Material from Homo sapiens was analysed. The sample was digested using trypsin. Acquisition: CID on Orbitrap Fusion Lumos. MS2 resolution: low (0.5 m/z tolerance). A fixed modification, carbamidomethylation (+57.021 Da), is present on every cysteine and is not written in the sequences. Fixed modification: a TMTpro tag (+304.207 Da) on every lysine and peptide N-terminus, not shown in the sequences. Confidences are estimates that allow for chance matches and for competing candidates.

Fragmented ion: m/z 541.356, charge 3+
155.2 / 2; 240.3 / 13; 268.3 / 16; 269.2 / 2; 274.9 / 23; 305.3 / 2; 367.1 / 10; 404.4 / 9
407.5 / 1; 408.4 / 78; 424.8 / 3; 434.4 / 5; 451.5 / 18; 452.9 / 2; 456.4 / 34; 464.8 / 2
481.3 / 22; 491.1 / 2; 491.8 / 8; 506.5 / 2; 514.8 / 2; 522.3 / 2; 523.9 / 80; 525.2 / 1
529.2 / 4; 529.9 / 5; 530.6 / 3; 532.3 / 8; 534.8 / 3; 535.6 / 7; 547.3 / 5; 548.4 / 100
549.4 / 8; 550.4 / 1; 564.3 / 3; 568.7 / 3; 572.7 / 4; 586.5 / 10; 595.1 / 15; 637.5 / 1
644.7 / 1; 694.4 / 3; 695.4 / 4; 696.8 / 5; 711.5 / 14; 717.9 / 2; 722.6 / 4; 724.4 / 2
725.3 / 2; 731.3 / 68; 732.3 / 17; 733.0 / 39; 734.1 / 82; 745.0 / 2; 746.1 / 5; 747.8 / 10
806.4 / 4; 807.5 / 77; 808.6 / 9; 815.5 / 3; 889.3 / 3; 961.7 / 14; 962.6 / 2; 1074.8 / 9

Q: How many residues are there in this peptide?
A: A total of 9 residues.

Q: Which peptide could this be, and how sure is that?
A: LYIIPGIPK
Certainty: confident, 98%

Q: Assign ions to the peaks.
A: 274.9: y2^2, 404.4: b4^2, 408.4: y5^2, 434.4: y1-17, 451.5: y1, 452.9: b5^2, 481.3: b6^2, 535.6: parent-18^3, 548.4: y2, 549.4: y2 13C, 586.5: b8^2, 694.4: b3, 807.5: b4, 808.6: b4 13C, 815.5: y5, 961.7: b6, 962.6: b6 13C, 1074.8: b7

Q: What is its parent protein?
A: m7GpppN-mRNA hydrolase (DCP2, Q8IU60), residues 174 to 182.

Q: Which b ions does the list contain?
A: b3, b4, b5, b6, b7 and b8.